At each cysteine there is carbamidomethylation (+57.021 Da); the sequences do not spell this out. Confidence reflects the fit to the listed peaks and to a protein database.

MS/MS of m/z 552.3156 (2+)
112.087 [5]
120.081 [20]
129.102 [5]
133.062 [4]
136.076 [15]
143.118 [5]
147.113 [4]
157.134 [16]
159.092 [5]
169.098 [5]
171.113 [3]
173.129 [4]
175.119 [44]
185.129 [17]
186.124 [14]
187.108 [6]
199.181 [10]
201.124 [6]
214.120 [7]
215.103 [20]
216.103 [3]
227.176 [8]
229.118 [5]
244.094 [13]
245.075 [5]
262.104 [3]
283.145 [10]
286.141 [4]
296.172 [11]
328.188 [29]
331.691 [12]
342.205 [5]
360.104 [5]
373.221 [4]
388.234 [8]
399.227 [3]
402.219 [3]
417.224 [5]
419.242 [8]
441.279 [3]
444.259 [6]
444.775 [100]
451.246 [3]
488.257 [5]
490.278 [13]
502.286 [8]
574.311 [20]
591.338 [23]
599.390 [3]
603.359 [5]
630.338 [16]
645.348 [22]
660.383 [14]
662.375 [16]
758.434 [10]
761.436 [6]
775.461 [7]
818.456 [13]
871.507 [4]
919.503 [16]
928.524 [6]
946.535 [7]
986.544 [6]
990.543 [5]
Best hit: LATGTGIAPFR
Est. probability: 99%
Chemical formula: C50H82N14O14 | Monoisotopic mass: 1102.6135 Da | Precursor error: +2.9 ppm | Backbone bonds with an ion: 9 of 10 | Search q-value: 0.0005 | Neutral mass: 1102.617 Da
Fragment matches: 112.09 [immonium R-NH3]; 120.08 [immonium F]; 157.13 [a2]; 175.12 [y1]; 185.13 [b2]; 402.22 [y3-NH3]; 419.24 [y3]; 451.25 [y9-H2O++]; 490.28 [y4]; 603.36 [y5]; 660.38 [y6]; 761.44 [y7]; 818.46 [y8]; 919.50 [y9]; 990.54 [y10]

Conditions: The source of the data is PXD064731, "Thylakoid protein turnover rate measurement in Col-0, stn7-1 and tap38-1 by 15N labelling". In terms of species, the sample is from Arabidopsis thaliana. Conditions of this sample: strain: Col-0; genotype: wild type; treatment: 15N metabolic labelling. Enzymatic digestion was performed using trypsin. Fragmentation by HCD; spectra measured on Orbitrap Exploris 240.